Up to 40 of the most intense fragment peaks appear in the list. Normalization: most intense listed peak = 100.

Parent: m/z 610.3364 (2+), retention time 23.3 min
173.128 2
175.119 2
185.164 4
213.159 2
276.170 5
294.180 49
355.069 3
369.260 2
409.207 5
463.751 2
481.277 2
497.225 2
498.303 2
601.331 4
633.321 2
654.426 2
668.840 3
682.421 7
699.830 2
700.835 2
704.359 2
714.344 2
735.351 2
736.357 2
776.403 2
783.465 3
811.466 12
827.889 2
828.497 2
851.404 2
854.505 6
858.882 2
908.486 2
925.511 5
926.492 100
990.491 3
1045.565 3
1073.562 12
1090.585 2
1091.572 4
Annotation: 294.180 -> y2 | 409.207 -> y3 | 213.159 -> b2 | 369.260 -> b3 | 498.303 -> b4 | 682.421 -> b6 | 811.466 -> b7 | 926.492 -> b8 | 463.751 -> b8++ | 1073.562 -> b9 | 276.170 -> y2-H2O | 704.359 -> y6-H2O | 990.491 -> y8-NH3 | 481.277 -> b4-NH3 | 908.486 -> b8-H2O | 185.164 -> a2 | 654.426 -> a6 | 783.465 -> a7 | 1045.565 -> a9 | 601.331 -> prec-H2O++
Best match: LVREIAQ[+0.9840]DFK
Conf.: confident, 99%
Modified residues: deamidation on Q7; Molecular formula: C55H90N14O17; Error: -2.1 ppm; Matched intensity: 82%; Bond coverage: 7 of 9; Residues the ladder does not order: L1-V2, I5-A6

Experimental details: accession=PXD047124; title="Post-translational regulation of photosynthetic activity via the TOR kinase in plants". The sample was taken from Nicotiana benthamiana. Recorded for this sample: material: leaf; treatment: vehicle (DMSO). Digestion protease: trypsin. The mass spectrometer used was Q Exactive, with HCD as the fragmentation method.